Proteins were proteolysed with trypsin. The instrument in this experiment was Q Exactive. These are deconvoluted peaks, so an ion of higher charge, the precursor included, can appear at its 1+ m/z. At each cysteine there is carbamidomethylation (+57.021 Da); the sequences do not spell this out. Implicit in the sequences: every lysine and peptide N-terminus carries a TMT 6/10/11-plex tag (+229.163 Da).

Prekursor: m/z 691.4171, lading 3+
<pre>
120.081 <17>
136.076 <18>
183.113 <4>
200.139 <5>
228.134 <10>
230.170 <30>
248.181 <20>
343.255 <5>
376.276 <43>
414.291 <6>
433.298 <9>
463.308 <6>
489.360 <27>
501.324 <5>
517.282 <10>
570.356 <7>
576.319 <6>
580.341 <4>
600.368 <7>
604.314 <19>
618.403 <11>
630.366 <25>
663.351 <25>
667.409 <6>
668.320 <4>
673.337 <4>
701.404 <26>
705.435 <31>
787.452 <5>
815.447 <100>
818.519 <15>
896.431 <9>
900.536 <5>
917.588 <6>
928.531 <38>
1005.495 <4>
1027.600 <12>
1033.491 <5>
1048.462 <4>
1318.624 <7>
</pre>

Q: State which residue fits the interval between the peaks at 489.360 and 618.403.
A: A residue mass of 129.043, that of glutamate (E), matches the observed gap of 129.043.

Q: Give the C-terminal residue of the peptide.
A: Lysine (K).

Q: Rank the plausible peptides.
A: LASEANIVQVLSELK (99%)

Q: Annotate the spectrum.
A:
int NI-CO	200.139
int NI	228.134
tag ion	230.170
b1	343.255
y1	376.276
b2	414.291
y2	489.360
b3	501.324
y3	618.403
b4	630.366
b5	701.404
y4	705.435
a6	787.452
b6	815.447
y5	818.519
a7	900.536
y6	917.588
b7	928.531
b8	1027.600

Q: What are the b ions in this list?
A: b1, b2, b3, b4, b5, b6, b7 and b8.

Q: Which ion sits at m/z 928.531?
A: m/z: 928.531 | Ion: b7 | Description: the first 7 residues (LASEANI), charge 1+

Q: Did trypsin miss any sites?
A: No, none.

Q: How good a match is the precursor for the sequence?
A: Against the calculated m/z of 691.4171, the error is 0.0 ppm.